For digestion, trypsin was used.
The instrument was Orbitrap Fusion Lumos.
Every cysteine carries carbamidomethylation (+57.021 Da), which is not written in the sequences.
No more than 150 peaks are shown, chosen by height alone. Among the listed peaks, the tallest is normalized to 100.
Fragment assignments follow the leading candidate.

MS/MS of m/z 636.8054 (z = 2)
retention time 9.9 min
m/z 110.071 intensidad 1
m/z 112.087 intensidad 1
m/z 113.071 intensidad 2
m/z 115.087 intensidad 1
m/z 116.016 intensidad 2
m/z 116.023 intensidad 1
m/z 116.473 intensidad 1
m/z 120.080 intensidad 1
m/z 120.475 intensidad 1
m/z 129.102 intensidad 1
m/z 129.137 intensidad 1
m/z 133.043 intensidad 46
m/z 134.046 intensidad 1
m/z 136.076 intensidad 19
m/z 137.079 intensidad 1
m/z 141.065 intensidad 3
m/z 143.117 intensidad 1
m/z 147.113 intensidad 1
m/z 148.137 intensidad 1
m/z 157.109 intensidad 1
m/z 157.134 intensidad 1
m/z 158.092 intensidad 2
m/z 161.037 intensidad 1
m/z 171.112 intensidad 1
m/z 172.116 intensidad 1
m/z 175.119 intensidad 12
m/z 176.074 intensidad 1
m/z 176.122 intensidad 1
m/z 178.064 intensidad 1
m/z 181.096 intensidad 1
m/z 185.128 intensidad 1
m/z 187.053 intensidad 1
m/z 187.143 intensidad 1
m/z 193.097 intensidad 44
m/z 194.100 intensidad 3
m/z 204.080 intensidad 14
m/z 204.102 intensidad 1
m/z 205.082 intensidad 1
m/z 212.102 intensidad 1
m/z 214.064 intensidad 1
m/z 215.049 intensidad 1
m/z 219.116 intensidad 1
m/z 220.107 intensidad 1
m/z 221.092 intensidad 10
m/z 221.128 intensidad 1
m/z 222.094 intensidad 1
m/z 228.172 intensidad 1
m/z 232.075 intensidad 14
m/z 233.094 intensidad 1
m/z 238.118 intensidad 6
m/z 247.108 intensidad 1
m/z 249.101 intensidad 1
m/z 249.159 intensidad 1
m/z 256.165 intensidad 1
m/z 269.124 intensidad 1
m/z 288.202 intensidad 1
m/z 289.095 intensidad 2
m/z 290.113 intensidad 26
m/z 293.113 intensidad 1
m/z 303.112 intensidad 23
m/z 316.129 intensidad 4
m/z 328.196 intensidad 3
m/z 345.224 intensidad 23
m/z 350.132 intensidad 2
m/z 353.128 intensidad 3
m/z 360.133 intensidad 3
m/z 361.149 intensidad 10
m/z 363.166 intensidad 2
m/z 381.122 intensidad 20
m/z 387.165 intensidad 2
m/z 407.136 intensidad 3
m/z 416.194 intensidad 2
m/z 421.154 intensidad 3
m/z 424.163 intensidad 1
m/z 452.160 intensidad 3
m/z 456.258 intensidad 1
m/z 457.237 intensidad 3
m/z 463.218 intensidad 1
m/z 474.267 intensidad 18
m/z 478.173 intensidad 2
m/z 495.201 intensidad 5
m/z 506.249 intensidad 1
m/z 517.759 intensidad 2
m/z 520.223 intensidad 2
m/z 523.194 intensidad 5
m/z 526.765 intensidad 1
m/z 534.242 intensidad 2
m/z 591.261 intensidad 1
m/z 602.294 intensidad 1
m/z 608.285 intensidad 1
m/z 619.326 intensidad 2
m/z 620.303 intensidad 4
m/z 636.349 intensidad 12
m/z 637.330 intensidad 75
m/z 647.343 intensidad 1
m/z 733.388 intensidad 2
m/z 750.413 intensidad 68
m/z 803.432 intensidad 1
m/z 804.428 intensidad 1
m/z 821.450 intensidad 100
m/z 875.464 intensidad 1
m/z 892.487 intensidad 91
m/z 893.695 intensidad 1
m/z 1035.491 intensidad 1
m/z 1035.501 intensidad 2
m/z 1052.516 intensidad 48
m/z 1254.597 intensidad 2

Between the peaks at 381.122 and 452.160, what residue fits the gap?
Observed 71.038, residue mass 71.037, matched to alanine (A).

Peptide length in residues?
11 residues.

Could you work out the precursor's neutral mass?
That works out to 1271.596 Da: (m/z − 1.00728) × 2.

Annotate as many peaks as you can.
175.119  y1
288.202  y2
345.224  y3
474.267  y4
750.413  y6
821.450  y7
892.487  y8
1052.516  y9
526.765  y9^2
221.092  b2
381.122  b3
452.160  b4
523.194  b5
157.109  y1-18
158.092  y1-17
328.196  y3-17
456.258  y4-18
457.237  y4-17
620.303  y5-17
733.388  y6-17
803.432  y7-18
804.428  y7-17
875.464  y8-17
1035.491  y9-17
517.759  y9-18^2
193.097  a2
353.128  a3
424.163  a4
495.201  a5
143.117  int. GL-28
157.134  int. AL-28
171.112  int. GL
185.128  int. AL
204.080  int. CA-28
232.075  int. CA
256.165  int. AAL
293.113  int. YE
303.112  int. CAA
350.132  int. YEG
416.194  int. CAAL
463.218  int. LYEG
112.087  imm(R-17)
133.043  imm(C(cam))
136.076  imm(Y)
134.046  imm(C(cam))+i
137.079  imm(Y)+i
172.116  int. GL+i
176.122  y1+i
194.100  a2+i
205.082  int. CA-28+i
222.094  b2+i

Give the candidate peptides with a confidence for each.
GYCAALYEGLR (firm)

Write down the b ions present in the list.
b2, b3, b4 and b5.

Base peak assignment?
At m/z 821.450: y7, corresponding to the last 7 residues (ALYEGLR), charge 1+.